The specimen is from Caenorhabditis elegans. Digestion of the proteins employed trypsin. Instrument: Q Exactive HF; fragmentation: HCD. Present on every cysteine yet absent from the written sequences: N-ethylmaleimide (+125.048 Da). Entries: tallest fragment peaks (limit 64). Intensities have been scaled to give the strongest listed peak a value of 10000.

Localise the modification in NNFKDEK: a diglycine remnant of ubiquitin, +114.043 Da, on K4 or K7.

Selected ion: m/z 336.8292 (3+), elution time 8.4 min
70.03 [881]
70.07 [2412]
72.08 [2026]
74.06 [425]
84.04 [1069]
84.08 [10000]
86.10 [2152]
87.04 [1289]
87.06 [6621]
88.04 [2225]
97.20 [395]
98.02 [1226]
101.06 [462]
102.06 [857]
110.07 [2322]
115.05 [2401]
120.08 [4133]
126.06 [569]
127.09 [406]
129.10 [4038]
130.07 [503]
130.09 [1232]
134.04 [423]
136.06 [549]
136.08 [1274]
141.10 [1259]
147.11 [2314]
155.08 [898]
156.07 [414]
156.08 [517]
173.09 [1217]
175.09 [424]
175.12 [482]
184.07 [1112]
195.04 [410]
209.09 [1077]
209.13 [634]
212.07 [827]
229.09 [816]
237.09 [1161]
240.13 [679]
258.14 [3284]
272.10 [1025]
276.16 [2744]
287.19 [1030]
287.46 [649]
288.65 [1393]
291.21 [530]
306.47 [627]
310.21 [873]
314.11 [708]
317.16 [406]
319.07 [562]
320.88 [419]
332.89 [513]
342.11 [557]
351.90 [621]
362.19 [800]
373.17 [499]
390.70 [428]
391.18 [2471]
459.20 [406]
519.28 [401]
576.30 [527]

The modified residue is K4: NNFK(+114.04)DEK. There is a fit between y1 at 147.11, y2 at 276.16 and y3 at 391.18 and K4, and none between y1 at 147.11, y2 at 276.16 and y3 at 391.18 and K7.

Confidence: 99%
Peaks accounted for: y1++ (74.06); imm(E-H2O) (84.04); imm(K-NH3) (84.08); a1 (87.06); imm(D) (88.04); imm(E) (102.06); imm(F) (120.08); y1-H2O (129.10); y1-NH3 (130.09); y1 (147.11); b2-NH3 (212.07); b2 (229.09); y2-H2O (258.14); y2 (276.16); y4++ (317.16); y3-H2O (373.17); y5++ (390.70); y3 (391.18)